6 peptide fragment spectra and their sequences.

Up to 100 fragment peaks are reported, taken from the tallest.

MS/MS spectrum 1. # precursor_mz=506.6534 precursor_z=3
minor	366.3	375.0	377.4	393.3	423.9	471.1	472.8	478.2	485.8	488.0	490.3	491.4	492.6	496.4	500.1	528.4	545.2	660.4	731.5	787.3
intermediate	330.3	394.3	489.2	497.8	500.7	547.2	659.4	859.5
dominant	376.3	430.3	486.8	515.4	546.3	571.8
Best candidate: (+229.16)-YLPQQIGLK(+229.16), probability 99%
PTMs: a TMT 6/10/11-plex tag on the N-terminus and a TMT 6/10/11-plex tag on K9 | Calculated mass: 1516.9383 Da | Precursor mass error: +0.0 ppm
Assigned peaks: y1 376.3 | y2 489.2 | y3 546.3 | y4 659.4 | y4++ 330.3 | y5++ 394.3 | b4 731.5 | b4++ 366.3 | b5 859.5 | b5++ 430.3 | b6++ 486.8 | b7++ 515.4 | b8++ 571.8 | p-H2O+++ 500.7 | y1 iso1 377.4 | y2 iso1 490.3 | y3 iso1 547.2 | y4 iso1 660.4

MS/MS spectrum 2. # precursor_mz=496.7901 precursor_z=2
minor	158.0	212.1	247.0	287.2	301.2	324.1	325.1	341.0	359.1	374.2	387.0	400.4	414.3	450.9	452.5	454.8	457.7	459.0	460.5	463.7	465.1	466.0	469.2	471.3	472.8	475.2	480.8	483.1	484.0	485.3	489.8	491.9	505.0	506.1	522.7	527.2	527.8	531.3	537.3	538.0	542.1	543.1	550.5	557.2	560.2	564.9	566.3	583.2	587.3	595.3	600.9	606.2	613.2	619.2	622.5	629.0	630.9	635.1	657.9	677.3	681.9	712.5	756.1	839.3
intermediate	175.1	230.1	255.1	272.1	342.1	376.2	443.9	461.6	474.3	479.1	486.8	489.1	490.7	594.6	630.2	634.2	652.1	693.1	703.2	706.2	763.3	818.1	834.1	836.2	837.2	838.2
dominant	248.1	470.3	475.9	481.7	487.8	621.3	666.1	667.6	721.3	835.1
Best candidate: (+229.16)-GSLFSPR, probability 99%
PTMs: a TMT 6/10/11-plex tag on the N-terminus | Calculated mass: 991.5654 Da | Precursor mass error: +0.3 ppm
Assigned peaks: y1 175.1 | y2 272.1 | y3 359.1 | y4 506.1 | y5 619.2 | y6 706.2 | b1 287.2 | b2 374.2 | b4 634.2 | b5 721.3 | y2-NH3 255.1 | y4-NH3 489.1 | b3-H2O 469.2 | b5-H2O 703.2 | p-H2O++ 487.8 | b4 iso1 635.1

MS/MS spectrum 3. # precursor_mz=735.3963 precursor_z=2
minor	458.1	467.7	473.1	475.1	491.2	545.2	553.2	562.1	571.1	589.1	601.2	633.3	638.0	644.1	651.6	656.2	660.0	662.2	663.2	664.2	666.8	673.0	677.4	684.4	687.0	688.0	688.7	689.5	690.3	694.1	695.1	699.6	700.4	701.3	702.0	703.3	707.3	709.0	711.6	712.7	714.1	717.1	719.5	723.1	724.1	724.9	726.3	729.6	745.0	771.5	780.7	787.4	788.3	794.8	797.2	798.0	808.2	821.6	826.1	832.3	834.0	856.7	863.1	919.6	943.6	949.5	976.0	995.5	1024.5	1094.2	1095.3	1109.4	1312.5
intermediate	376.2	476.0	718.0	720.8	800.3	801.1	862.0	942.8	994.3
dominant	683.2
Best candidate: (+229.16)-MDWGLFDK(+229.16), probability 90%
PTMs: a TMT 6/10/11-plex tag on the N-terminus and a TMT 6/10/11-plex tag on K8 | Calculated mass: 1468.7790 Da | Precursor mass error: -0.7 ppm
Assigned peaks: y6 994.3 | b2 476.0 | b5 832.3 | b7 1094.2 | p-H2O++ 726.3 | y6 iso1 995.5 | b7 iso1 1095.3

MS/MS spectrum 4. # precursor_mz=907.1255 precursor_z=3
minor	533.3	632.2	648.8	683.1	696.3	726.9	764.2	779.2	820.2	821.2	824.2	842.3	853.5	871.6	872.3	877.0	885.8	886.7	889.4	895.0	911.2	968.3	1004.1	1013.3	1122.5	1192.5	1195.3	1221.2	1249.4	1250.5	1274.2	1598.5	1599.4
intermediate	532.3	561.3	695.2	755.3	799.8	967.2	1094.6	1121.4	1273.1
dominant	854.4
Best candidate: (+229.16)-NTFEVFPMTSSGAPISEYPFIR, probability 90%
PTMs: a TMT 6/10/11-plex tag on the N-terminus | Calculated mass: 2718.3566 Da | Precursor mass error: -0.7 ppm
Assigned peaks: y4 532.3 | y5 695.2 | y6 824.2 | y7 911.2 | y9 1121.4 | y9++ 561.3 | y10 1192.5 | y11 1249.4 | y16++ 877.0 | b5 820.2 | b6 967.2 | b13 1598.5 | b13++ 799.8 | b18++ 1094.6 | b21++ 1273.1 | b12-H2O++ 755.3 | y4 iso1 533.3 | y5 iso1 696.3 | b5 iso1 821.2 | b6 iso1 968.3 | y9 iso1 1122.5 | y11 iso1 1250.5 | b13 iso1 1599.4

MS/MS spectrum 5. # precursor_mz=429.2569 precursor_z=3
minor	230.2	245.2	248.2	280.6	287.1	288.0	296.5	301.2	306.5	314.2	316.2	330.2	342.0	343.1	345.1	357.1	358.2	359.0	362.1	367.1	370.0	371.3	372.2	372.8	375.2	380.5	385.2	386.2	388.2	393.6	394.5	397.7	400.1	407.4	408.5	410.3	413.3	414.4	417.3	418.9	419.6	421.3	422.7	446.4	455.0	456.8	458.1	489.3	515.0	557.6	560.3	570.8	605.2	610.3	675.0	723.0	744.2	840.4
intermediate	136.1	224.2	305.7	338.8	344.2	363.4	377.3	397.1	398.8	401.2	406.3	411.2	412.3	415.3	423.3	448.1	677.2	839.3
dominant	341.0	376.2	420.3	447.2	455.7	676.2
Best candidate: (+229.16)-FLDAYAK(+229.16), probability 99%
PTMs: a TMT 6/10/11-plex tag on the N-terminus and a TMT 6/10/11-plex tag on K7 | Calculated mass: 1284.7484 Da | Precursor mass error: +0.4 ppm
Assigned peaks: y1 376.2 | y2 447.2 | y2++ 224.2 | y3 610.3 | y3++ 305.7 | y4++ 341.0 | y5++ 398.8 | b3 605.2 | b4 676.2 | b4++ 338.8 | b5 839.3 | b5++ 420.3 | y1-H2O 358.2 | b5-H2O++ 411.2 | b6++ or y6++ 455.7 | p-H2O+++ 423.3 | Imm-Y 136.1 | y2 iso1 448.1 | b4 iso1 677.2 | b5 iso1 840.4

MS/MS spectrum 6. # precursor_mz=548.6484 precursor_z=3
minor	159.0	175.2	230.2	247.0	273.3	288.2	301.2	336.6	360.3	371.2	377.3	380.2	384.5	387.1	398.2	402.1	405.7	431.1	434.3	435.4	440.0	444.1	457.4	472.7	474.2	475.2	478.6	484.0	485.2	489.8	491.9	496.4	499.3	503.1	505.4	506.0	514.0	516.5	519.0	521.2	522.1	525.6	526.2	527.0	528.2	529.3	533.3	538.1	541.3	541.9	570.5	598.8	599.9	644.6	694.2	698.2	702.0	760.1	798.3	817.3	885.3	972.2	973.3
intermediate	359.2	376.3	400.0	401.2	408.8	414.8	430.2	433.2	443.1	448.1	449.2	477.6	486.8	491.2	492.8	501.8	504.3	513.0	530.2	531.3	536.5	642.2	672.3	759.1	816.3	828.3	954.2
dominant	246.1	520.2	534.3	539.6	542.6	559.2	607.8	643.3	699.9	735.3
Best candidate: (+229.16)-ALEVWGSLEALAR, probability 99%
PTMs: a TMT 6/10/11-plex tag on the N-terminus | Calculated mass: 1642.9245 Da | Precursor mass error: -0.7 ppm
Assigned peaks: y1 175.2 | y2 246.1 | y3 359.2 | y4 430.2 | y5 559.2 | y7++ 380.2 | y8 816.3 | y8++ 408.8 | y9++ 501.8 | b1 301.2 | b4 642.2 | b5 828.3 | b5++ 414.8 | b6++ 443.1 | b7++ 486.8 | b9++ 607.8 | b10++ 643.3 | b11++ 699.9 | b12++ 735.3 | y5-H2O 541.3 | y9-H2O++ 492.8 | b8-H2O++ 534.3 | p-H2O+++ 542.6 | y3 iso1 360.3 | y4 iso1 431.1 | y8 iso1 817.3

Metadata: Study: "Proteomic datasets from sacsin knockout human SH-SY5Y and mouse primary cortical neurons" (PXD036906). The sample was sourced from Mus musculus. The peptides come from proteins digested with trypsin. Fragmentation technique: CID. Fragment masses are of low resolution, good to about 0.5 m/z.